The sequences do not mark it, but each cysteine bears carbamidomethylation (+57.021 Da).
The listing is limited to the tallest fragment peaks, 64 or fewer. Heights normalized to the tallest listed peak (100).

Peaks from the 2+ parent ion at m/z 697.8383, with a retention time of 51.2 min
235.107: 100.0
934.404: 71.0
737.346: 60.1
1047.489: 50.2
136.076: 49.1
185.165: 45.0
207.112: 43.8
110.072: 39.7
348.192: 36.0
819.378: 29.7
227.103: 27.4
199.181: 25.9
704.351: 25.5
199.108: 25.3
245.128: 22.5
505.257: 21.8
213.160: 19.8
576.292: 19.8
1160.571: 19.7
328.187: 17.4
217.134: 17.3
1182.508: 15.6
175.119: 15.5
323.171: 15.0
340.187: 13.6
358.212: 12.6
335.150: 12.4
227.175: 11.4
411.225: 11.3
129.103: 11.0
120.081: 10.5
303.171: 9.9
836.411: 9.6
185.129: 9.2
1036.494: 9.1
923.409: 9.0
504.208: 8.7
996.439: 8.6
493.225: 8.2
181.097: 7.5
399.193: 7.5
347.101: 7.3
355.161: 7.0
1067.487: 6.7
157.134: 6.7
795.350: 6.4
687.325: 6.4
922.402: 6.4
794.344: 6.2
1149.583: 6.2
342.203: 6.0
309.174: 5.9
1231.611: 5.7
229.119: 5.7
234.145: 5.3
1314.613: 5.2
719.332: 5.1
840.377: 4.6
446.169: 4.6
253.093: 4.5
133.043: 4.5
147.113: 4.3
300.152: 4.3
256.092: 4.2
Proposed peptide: YALLDDQAGICR (prob. 0.99)
Elemental formula: C59H95N17O20S | Calculated monoisotopic mass: 1393.6660 Da | Error: -2.8 ppm | Backbone bonds with an ion: 8 of 11 | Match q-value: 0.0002 | Source protein: Uncharacterized protein (MXAN_1365, Q1DCK1) | Protein positions: 1137-1148 | Precursor neutral mass: 1393.662 Da | Order taken from the database: Q7-A8, G9-I10
Assignments: 235.107 is b2; 934.404 is y8; 1047.489 is y9; 136.076 is imm Y; 207.112 is a2; 348.192 is b3; 199.181 is internal-LL-CO; 704.351 is y6; 505.257 is y4; 1160.571 is y10; 175.119 is y1; 335.150 is y2; 227.175 is internal-LL; 185.129 is internal-AL; 157.134 is internal-AL-CO; 687.325 is y6-NH3; 342.203 is internal-LLD; 1231.611 is y11; 229.119 is internal-LD; 133.043 is imm C(cam)

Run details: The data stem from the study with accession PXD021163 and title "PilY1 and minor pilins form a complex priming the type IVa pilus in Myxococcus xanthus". The sample originates from Myxococcus xanthus DK 1622. Cleaved with trypsin. Acquired on Q Exactive.